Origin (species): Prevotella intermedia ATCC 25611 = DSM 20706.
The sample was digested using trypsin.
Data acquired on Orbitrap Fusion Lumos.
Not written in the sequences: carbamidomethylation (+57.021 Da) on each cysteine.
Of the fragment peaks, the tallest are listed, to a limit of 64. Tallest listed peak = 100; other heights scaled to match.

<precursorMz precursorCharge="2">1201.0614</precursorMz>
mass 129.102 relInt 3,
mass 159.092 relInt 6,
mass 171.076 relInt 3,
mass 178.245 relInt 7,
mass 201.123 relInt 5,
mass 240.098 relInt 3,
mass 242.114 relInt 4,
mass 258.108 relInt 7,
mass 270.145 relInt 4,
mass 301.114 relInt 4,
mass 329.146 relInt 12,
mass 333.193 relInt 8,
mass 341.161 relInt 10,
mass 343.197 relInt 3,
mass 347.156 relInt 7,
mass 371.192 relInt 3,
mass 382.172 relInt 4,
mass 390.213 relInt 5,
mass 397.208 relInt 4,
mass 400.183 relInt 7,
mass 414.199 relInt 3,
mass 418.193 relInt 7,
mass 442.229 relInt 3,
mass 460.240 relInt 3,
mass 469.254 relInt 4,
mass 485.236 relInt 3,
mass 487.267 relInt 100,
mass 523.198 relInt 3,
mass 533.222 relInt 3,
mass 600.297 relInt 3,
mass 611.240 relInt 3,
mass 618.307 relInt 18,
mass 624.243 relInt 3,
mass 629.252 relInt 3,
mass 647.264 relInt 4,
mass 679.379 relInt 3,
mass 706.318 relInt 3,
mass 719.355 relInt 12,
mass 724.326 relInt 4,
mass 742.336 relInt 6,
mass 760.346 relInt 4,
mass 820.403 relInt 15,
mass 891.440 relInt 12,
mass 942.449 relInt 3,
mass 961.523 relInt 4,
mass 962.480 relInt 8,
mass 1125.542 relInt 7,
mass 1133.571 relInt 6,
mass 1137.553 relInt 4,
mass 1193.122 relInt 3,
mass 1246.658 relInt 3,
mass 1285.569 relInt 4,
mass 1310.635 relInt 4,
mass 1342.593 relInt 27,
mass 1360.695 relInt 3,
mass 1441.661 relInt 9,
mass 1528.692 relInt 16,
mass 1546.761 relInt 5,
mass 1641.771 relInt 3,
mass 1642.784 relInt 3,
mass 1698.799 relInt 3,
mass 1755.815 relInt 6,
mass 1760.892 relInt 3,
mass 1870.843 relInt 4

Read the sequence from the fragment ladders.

Precursor at m/z 1201.0614 and 2+, hence neutral mass 2400.108 Da.

y ions read from the C-terminal end; the starting point is water plus a proton (19.018):
y2 333.193: +314.175 = possibly K + W (order not shown)
y3 390.213: +57.020 = G
y4 487.267: +97.054 = P
y5 618.307: +131.040 = M
y6 719.355: +101.048 = T
y7 820.403: +101.048 = T
y8 891.440: +71.037 = A
y9 962.480: +71.040 = A
y10 1125.542: +163.062 = Y
y11 1285.569: +160.027 = C(+57.02)
y12 1342.593: +57.024 = G
y13 1441.661: +99.068 = V
y14 1528.692: +87.031 = S
y15 1641.771: +113.079 = L/I
y16 1698.799: +57.028 = G
y17 1755.815: +57.016 = G
y18 1870.843: +115.028 = D
From the last y ion up to MH+: 530.27 = a stretch of undetermined residues

Starting from a proton (1.007), the b series reads from the N-terminus:
b2 201.123: +200.116 = possibly L/I + S, or T + V (order not shown)
b ion 460.240: +259.117 = possibly C(+57.02) + V, or K + M, or M + Q (order not shown)
b ion 760.346: +300.106 = possibly H + Y, or N + W (order not shown)

Given the precursor mass, the b ion at 460.240 and the y ion at 1870.843 break bonds that are 71.04 apart: A

Combined: (200.116 Da)(259.117 Da)ADGGLSVGCYAATTMPG(314.175 Da). These steps give only the mass of each gap. Read L as L or I.

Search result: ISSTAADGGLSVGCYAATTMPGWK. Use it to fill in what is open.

IS weighs 200.116, for the gap of 200.116.
STA weighs 259.117, for the gap of 259.117.
WK weighs 314.174, for the gap of 314.175.
The whole peptide comes to 2400.109 Da, against 2400.108 measured.

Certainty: high, 99%
Marked peaks:
m/z 129.102: y1-H2O
m/z 159.092: imm(W)
m/z 201.123: b2
m/z 258.108: internal AAD
m/z 270.145: b3-H2O
m/z 301.114: internal ADGG
m/z 333.193: y2
m/z 341.161: internal PGW
m/z 347.156: internal SSTA
m/z 371.192: b4-H2O
m/z 390.213: y3
m/z 442.229: b5-H2O
m/z 460.240: b5
m/z 469.254: y4-H2O
m/z 487.267: y4
m/z 618.307: y5
m/z 719.355: y6
m/z 742.336: b9-H2O
m/z 760.346: b9
m/z 820.403: y7
m/z 891.440: y8
m/z 942.449: b11-H2O
m/z 962.480: y9
m/z 1125.542: y10
m/z 1285.569: y11
m/z 1342.593: y12
m/z 1441.661: y13
m/z 1528.692: y14
m/z 1641.771: y15
m/z 1642.784: y15+i
m/z 1698.799: y16
m/z 1755.815: y17
m/z 1870.843: y18